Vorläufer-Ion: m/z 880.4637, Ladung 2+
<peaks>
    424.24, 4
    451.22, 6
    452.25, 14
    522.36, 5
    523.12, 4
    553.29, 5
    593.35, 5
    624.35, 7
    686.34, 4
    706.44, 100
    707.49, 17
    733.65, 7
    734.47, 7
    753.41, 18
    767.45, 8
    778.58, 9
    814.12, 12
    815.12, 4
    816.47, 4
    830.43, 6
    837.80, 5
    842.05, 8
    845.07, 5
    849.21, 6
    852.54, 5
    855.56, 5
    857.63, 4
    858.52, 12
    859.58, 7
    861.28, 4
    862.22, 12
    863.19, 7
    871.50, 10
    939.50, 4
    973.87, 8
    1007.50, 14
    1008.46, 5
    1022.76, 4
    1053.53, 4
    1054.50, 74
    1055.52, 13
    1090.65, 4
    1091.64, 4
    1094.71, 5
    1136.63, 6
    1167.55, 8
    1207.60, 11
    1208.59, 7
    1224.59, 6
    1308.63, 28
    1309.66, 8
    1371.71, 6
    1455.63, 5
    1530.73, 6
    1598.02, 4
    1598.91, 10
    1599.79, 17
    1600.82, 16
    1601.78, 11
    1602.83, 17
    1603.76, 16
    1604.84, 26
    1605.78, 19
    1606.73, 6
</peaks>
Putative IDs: {"(+304.21)-FTAEEGDLGFTLR": 0.99}
Modifications: a TMTpro tag on the N-terminus
Molecular formula: C73[13C]7H123N17[15N]2O25
Calculated mass: 1758.9113 Da
Residues whose order the peaks leave open: E5-G6, T11-R13
Peak labels: [(593.35, "y5"), (706.44, "y6"), (1007.50, "y9"), (1136.63, "y10"), (1207.60, "y11"), (1308.63, "y12"), (452.25, "b1"), (553.29, "b2"), (624.35, "b3"), (753.41, "b4"), (939.50, "b6"), (1054.50, "b7"), (1167.55, "b8"), (1224.59, "b9"), (1371.71, "b10"), (424.24, "a1"), (871.50, "p-18(2+)"), (707.49, "y6 13C"), (1008.46, "y9 13C"), (1055.52, "b7 13C"), (1208.59, "y11 13C"), (1309.66, "y12 13C")]

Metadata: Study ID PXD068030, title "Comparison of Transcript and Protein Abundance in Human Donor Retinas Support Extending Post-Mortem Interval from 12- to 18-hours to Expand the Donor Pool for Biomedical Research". Source organism: Homo sapiens. Conditions of this sample: material: retina (macular punch inferior to fovea); mixed in multiplex: post-mortem interval 12 h and 18 h, 7 donors; fraction: high pH fraction 23% acetonitrile. Digestion of the proteins employed trypsin. Instrument: Orbitrap Eclipse; fragmentation: CID. Expect fragment mass errors of up to 0.5 m/z.